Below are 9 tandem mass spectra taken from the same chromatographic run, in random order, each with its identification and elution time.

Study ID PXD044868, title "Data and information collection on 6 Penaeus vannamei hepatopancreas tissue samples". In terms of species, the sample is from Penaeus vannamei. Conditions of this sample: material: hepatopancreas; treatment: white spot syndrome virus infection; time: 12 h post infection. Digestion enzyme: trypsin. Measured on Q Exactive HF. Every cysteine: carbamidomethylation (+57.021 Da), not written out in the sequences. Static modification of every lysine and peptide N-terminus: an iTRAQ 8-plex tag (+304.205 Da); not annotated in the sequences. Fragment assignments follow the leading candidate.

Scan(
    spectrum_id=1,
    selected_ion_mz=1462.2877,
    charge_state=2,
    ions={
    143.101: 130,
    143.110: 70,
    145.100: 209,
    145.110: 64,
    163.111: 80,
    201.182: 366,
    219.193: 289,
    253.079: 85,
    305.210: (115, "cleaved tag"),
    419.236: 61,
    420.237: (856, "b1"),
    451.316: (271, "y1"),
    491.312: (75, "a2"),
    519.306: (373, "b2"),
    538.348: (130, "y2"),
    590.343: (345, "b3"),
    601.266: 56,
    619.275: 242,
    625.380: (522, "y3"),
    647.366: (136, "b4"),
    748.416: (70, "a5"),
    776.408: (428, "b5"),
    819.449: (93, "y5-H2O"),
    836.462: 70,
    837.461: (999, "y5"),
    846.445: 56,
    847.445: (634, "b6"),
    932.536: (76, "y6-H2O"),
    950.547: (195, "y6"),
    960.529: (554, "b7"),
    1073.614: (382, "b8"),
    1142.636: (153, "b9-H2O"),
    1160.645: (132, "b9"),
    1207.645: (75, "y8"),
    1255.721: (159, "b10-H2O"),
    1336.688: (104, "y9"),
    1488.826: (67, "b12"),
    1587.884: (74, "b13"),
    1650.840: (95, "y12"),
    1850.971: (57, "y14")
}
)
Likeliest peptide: DVAGEAILSITNVEEQLPDSSK, near certain, 99%
RT: 54.4 min

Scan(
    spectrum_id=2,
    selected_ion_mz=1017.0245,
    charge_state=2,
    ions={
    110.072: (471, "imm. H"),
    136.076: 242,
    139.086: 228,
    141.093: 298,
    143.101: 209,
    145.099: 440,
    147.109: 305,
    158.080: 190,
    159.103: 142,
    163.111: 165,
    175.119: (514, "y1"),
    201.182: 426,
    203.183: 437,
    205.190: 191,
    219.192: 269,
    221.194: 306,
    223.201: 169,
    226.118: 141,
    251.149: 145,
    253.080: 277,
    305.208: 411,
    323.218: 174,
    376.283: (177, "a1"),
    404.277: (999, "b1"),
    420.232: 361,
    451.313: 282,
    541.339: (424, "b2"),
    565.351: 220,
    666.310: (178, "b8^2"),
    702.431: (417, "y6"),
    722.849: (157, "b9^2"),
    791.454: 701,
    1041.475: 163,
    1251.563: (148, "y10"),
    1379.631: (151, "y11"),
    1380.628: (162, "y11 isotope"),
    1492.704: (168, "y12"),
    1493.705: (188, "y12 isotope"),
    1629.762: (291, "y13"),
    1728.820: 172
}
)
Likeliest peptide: VHLQNCCDLVAIMR, near certain, 99%
RT: 43.2 min

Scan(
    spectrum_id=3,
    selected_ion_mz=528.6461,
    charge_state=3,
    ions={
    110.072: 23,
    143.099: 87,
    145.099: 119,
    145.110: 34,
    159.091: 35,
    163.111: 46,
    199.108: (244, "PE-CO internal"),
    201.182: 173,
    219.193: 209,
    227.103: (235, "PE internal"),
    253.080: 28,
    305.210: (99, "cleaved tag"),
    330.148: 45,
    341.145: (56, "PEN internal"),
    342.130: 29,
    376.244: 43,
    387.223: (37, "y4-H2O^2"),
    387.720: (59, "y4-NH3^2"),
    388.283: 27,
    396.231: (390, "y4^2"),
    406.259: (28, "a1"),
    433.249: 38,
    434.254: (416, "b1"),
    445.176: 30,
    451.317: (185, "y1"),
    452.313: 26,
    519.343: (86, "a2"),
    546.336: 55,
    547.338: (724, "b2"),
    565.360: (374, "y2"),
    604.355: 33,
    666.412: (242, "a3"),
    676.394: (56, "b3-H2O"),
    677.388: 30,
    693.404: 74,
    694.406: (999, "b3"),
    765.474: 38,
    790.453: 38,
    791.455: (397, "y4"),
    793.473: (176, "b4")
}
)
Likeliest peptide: ELFVPENK, near certain, 99%
RT: 37.2 min

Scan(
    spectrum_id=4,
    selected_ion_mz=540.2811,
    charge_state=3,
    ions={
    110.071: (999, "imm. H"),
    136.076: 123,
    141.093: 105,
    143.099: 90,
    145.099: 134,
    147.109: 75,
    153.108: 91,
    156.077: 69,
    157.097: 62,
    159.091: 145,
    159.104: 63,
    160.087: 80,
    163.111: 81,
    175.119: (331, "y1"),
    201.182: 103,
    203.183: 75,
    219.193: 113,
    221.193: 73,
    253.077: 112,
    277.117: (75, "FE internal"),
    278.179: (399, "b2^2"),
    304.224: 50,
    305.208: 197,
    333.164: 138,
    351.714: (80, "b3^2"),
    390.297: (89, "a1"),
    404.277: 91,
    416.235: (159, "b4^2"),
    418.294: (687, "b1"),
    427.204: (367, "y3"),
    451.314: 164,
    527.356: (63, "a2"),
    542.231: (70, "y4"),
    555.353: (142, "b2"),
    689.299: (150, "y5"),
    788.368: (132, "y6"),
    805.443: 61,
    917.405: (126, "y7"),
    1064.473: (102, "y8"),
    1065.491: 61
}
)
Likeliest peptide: IHFEVFDHDR, near certain, 99%
RT: 37.4 min

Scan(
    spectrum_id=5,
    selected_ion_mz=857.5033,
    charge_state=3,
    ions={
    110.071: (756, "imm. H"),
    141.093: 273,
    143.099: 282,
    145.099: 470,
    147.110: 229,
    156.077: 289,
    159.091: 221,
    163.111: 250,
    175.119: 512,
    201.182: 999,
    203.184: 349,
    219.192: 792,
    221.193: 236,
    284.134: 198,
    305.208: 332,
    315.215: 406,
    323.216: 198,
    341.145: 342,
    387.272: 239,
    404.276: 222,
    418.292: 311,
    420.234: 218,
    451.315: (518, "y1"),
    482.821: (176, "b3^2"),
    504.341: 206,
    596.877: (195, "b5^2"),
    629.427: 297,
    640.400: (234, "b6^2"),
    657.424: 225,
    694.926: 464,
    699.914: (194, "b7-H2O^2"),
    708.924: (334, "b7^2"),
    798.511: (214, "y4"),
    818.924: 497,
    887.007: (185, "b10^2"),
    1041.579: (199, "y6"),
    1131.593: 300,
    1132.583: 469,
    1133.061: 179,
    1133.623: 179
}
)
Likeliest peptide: KNLVESHIQDFSLK, near certain, 99%
RT: 42.2 min

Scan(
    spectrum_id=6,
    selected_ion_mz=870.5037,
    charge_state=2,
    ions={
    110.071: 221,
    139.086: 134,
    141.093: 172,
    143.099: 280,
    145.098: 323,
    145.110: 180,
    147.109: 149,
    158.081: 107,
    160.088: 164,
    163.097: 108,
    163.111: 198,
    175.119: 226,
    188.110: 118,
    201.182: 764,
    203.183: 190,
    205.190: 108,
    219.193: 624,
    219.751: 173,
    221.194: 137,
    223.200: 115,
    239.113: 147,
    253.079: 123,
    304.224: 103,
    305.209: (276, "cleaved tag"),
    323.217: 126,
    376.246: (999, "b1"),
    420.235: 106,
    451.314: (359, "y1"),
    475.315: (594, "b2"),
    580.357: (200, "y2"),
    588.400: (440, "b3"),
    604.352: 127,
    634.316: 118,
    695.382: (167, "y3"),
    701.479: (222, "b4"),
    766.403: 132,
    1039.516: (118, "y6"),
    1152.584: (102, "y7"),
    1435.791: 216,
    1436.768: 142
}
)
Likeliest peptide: AVLLTQDDEK, near certain, 99%
RT: 36.4 min

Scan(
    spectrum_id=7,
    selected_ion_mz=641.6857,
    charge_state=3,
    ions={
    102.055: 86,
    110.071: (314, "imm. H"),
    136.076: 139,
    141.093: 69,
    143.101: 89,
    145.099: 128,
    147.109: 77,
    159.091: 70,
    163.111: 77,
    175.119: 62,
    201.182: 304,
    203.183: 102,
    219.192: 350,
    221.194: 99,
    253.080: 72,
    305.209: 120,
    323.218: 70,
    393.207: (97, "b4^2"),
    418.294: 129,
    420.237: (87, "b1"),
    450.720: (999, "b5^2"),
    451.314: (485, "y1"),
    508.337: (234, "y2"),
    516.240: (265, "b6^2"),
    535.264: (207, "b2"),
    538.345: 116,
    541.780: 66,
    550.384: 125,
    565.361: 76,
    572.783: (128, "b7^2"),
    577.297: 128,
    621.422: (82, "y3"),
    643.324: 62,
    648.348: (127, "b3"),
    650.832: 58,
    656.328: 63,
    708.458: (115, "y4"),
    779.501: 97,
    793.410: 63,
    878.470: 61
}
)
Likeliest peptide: DDLHDMLASLGK, near certain, 99%
RT: 48.4 min

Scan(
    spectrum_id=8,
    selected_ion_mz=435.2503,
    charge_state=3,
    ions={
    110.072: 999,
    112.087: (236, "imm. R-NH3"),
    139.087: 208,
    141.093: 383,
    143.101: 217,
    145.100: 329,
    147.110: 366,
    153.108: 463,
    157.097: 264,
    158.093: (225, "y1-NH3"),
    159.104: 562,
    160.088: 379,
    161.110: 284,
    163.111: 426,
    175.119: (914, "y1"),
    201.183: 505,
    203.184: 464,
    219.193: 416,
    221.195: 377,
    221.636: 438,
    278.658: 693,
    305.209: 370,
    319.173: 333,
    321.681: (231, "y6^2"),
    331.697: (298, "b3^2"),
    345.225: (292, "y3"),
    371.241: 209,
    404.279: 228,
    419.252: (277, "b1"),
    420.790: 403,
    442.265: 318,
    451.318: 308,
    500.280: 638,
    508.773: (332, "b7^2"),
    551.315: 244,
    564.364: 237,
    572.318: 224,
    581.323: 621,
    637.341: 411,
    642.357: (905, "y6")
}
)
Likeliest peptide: NSRPAEGLR, near certain, 99%
RT: 15.7 min

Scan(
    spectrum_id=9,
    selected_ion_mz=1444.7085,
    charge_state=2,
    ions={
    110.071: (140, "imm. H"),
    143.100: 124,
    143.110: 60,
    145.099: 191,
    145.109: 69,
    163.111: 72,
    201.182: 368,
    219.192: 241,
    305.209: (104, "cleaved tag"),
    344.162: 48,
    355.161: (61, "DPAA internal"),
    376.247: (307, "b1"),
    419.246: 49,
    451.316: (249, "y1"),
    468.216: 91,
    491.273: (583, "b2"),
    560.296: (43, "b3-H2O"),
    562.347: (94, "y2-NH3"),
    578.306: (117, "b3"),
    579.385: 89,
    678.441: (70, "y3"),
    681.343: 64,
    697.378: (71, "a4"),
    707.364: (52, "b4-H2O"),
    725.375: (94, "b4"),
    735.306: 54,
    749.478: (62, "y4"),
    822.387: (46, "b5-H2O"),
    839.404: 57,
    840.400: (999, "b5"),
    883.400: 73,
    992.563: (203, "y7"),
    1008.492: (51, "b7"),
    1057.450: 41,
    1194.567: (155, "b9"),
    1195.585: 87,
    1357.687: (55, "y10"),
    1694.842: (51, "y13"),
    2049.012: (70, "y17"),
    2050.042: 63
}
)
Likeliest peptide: ADSFDPAADLSHYSDGGEAVQK, near certain, 99%
RT: 41.8 min